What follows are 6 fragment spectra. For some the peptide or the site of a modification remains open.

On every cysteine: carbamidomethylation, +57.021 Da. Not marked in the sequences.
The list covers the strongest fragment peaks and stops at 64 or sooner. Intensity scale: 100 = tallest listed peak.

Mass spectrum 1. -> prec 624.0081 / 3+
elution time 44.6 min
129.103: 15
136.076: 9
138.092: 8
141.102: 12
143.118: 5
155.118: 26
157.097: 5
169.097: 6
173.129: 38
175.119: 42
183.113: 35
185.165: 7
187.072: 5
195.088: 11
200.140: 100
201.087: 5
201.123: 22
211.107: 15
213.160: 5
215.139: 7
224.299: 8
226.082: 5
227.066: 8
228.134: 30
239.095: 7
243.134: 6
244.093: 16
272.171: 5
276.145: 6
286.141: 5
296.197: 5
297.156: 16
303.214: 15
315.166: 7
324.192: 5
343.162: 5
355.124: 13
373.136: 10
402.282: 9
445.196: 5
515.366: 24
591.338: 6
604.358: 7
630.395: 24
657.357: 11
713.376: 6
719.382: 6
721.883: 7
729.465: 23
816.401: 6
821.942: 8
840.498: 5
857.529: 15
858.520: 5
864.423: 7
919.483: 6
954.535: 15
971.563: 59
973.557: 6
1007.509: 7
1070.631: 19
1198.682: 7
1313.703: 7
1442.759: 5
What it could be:
* NLSIEDQVNQVDLVKR (confidence 99%)
Precursor mass error: +3.7 ppm | Explained intensity: 73% | Cleavages seen: 13 of 15 | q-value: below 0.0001 | Organism: Streptomyces peucetius | Order not fixed by the main ion series: N1-L2, N9-Q10
Interpreted peaks: internal LS-CO (173.129) | y1 (175.119) | internal LS-H2O (183.113) | internal LV-CO (185.165) | a2 (200.140) | internal LS (201.123) | b2-NH3 (211.107) | internal LV (213.160) | internal IE-CO (215.139) | b2 (228.134) | internal IE (243.134) | internal DQ (244.093) | b3-H2O (297.156) | y2 (303.214) | b3 (315.166) | internal DQV (343.162) | internal EDQ-H2O (355.124) | internal EDQ (373.136) | y3 (402.282) | internal SIED (445.196) | y4 (515.366) | y10-NH3^2 (591.338) | y5 (630.395) | y11^2 (657.357) | y12-NH3^2 (713.376) | y12^2 (721.883) | y6 (729.465) | y14^2 (821.942) | y7-NH3 (840.498) | y8-NH3 (954.535) | y8 (971.563) | y9 (1070.631) | y10 (1198.682) | y12 (1442.759)

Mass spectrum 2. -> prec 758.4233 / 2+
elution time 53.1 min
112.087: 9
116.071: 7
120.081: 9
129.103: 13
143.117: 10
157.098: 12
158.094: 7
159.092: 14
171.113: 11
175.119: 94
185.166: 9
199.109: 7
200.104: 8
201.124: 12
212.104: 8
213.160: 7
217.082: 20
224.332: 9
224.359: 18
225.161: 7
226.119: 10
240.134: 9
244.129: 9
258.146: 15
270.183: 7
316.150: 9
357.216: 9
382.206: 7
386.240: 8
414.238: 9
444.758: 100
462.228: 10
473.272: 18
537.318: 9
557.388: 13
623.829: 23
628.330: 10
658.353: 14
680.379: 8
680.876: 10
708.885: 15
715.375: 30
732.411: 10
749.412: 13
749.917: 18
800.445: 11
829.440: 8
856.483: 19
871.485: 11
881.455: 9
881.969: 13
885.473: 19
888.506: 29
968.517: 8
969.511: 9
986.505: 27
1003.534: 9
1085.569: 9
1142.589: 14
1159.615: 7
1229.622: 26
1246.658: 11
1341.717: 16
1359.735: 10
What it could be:
* VGISGVDAMELLRR (confidence 99%)
Precursor mass error: +5.4 ppm | Explained intensity: 67% | Cleavages seen: 9 of 13 | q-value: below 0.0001 | Organism: Streptomyces peucetius | Order not fixed by the main ion series: A8-E10, L11-R13
Interpreted peaks: immonium R-NH3 (112.087) | a2 (129.103) | internal GI-CO (143.117) | b2 (157.098) | y1-NH3 (158.094) | internal GI (171.113) | y1 (175.119) | internal IS (201.124) | internal SGV-H2O (226.119) | internal GIS-H2O (240.134) | internal SGV (244.129) | internal GIS (258.146) | b3 (270.183) | b4 (357.216) | a5 (386.240) | b5 (414.238) | y7^2 (444.758) | y4 (557.388) | y11^2 (623.829) | b7 (628.330) | y12^2 (680.379) | y12^2 M+1 (680.876) | y13^2 (708.885) | precursor-H2O^2 (749.412) | precursor-NH3^2 (749.917) | y6-NH3 (800.445) | y7-NH3 (871.485) | y7 (888.506) | y8-NH3 (986.505) | y8 (1003.534) | y9-NH3 (1085.569) | y10-NH3 (1142.589) | y10 (1159.615) | y11-NH3 (1229.622) | y11 (1246.658) | b13 (1341.717) | y12 (1359.735)

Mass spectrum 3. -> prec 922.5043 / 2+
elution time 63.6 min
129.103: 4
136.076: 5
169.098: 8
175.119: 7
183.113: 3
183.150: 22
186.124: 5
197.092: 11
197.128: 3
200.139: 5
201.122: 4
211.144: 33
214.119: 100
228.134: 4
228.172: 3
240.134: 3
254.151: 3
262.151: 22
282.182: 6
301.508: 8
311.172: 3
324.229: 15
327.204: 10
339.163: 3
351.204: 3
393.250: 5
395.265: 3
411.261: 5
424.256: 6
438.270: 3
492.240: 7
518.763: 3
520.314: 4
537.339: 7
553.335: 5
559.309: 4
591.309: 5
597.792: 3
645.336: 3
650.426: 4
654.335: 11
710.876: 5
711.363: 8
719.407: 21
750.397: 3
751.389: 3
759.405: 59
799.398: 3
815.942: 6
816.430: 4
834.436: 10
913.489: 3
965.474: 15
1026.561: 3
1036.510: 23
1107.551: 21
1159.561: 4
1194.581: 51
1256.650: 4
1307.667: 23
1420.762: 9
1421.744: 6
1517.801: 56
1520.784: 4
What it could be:
* VNIPLLSAAMDKVTESR (confidence 99%)
Precursor mass error: +3.6 ppm | Explained intensity: 87% | Cleavages seen: 14 of 16 | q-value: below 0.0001 | Organism: Streptomyces peucetius | Order not fixed by the main ion series: V1-N2, T14-E15
Interpreted peaks: y1 (175.119) | internal LS-H2O (183.113) | internal IP-CO (183.150) | a2 (186.124) | b2-NH3 (197.092) | internal NI-CO (200.139) | internal LS (201.122) | internal IP (211.144) | b2 (214.119) | internal NI (228.134) | internal KV (228.172) | y2 (262.151) | internal IPL (324.229) | b3 (327.204) | internal PLLS (411.261) | b4 (424.256) | internal NIPL (438.270) | y4 (492.240) | y9^2 (518.763) | b5-NH3 (520.314) | b5 (537.339) | internal PLLSAA (553.335) | y5 (591.309) | y11^2 (597.792) | y12-H2O^2 (645.336) | b6 (650.426) | y12^2 (654.335) | y13^2 (710.876) | y6 (719.407) | y14-H2O^2 (750.397) | y14^2 (759.405) | y15^2 (815.942) | y7-H2O (816.430) | y7 (834.436) | precursor-H2O^2 (913.489) | y8 (965.474) | y9 (1036.510) | y10 (1107.551) | y11 (1194.581) | y12 (1307.667) | y13 (1420.762) | y14 (1517.801)

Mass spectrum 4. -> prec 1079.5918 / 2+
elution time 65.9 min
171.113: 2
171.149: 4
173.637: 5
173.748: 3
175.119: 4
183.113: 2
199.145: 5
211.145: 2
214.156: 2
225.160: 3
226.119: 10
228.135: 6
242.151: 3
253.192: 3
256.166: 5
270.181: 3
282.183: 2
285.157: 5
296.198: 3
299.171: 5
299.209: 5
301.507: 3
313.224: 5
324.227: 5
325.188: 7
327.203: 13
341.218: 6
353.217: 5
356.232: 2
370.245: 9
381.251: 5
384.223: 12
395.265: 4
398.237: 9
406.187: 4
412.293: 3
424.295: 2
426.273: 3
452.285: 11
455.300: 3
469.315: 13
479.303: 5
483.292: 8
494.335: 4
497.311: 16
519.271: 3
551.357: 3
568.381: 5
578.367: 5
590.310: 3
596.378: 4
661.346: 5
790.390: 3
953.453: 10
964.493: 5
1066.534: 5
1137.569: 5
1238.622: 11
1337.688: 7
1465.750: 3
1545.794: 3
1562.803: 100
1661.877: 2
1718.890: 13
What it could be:
* VVAGIGVPQVTAIYEAALACR (confidence 99%)
Precursor mass error: +3.4 ppm | Explained intensity: 69% | Cleavages seen: 18 of 20 | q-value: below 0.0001 | Organism: Streptomyces peucetius | Order not fixed by the main ion series: A19-C20
Interpreted peaks: internal VA (171.113) | a2 (171.149) | y1 (175.119) | b2 (199.145) | internal PQ (226.119) | internal QV (228.135) | internal AGI (242.151) | internal AAL (256.166) | b3 (270.181) | internal AGIG (299.171) | a4 (299.209) | internal VPQ (325.188) | b4 (327.203) | internal VAGI (341.218) | y3 (406.187) | a6 (469.315) | b6-H2O (479.303) | b6 (497.311) | y4 (519.271) | a7 (568.381) | b7-H2O (578.367) | y5 (590.310) | b7 (596.378) | y6 (661.346) | y7 (790.390) | y8 (953.453) | y9 (1066.534) | y10 (1137.569) | y11 (1238.622) | y12 (1337.688) | y13 (1465.750) | y14 (1562.803) | y15 (1661.877) | y16 (1718.890)

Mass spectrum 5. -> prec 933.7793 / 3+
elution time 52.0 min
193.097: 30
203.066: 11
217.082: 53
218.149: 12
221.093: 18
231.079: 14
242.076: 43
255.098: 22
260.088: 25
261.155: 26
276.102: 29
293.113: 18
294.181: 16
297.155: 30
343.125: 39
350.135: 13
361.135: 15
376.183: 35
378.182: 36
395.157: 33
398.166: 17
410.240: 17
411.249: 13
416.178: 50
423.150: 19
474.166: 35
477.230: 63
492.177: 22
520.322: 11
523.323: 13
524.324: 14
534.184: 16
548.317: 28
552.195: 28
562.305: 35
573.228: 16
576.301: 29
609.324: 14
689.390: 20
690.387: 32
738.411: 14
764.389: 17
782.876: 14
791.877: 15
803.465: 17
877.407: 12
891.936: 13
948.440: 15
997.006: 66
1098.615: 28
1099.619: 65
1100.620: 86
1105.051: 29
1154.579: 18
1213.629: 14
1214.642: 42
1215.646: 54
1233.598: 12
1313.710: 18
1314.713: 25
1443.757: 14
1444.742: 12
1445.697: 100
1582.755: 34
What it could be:
* SESGMVTDPITVHPDATLAEADALCAK (confidence 50%)
* SESGMVTDPITVHPDATLAEADAICAK (confidence 50%)
Interpreted peaks, assuming the first: b2 (217.082) | y2 (218.149) | internal SGM (276.102) | b4-H2O (343.125) | b4 (361.135) | y3 (378.182) | b5-H2O (474.166) | b5 (492.177) | internal PITVH (548.317) | y5 (562.305) | b6-H2O (573.228) | y15-H2O^2 (782.876) | y15^2 (791.877) | y8 (877.407) | y17^2 (891.936) | y9 (948.440) | y19^2 (997.006) | y21^2 (1105.051) | y22^2 (1154.579) | y12 (1233.598) | y14 (1445.697) | y15 (1582.755)

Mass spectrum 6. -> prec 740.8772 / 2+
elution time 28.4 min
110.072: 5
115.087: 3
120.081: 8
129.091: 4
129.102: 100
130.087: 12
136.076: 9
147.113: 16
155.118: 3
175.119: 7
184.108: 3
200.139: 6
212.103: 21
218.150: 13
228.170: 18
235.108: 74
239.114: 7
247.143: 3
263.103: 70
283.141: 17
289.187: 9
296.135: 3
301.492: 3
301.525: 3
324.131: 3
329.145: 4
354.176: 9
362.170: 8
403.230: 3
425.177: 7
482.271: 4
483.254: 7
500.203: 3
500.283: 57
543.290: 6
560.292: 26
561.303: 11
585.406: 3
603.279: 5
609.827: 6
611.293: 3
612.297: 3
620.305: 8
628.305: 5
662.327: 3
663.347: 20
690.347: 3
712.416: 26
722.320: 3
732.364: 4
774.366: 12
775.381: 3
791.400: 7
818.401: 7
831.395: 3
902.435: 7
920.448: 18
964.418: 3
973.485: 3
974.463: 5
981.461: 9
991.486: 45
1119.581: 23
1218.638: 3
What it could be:
* DFVKAEQYPNAAK (confidence 99%)
Precursor mass error: +2.7 ppm | Explained intensity: 83% | Cleavages seen: 11 of 12 | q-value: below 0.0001 | Organism: Streptomyces peucetius | Order not fixed by the main ion series: D1-F2
Interpreted peaks: immonium F (120.081) | y1-H2O (129.102) | y1-NH3 (130.087) | immonium Y (136.076) | y1 (147.113) | internal PN-CO (184.108) | y2-H2O (200.139) | internal PN (212.103) | y2 (218.150) | internal VK (228.170) | a2 (235.108) | internal FV (247.143) | b2 (263.103) | internal PNA (283.141) | y3 (289.187) | internal AEQ (329.145) | internal PNAA (354.176) | b3 (362.170) | y4 (403.230) | y5-NH3 (483.254) | y5 (500.283) | b5-H2O (543.290) | y10^2 (560.292) | b5 (561.303) | y11^2 (609.827) | y6 (663.347) | b6 (690.347) | precursor-NH3^2 (732.364) | y7 (791.400) | b7 (818.401) | y8-H2O (902.435) | y8 (920.448) | y9-NH3 (974.463) | b8 (981.461) | y9 (991.486) | y10 (1119.581) | y11 (1218.638)

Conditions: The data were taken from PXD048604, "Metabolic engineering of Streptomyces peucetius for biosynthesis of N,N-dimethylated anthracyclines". The sample under study is from Streptomyces peucetius subsp. caesius. Enzyme used for proteolysis: trypsin. Instrument: Q Exactive HF; fragmentation: HCD.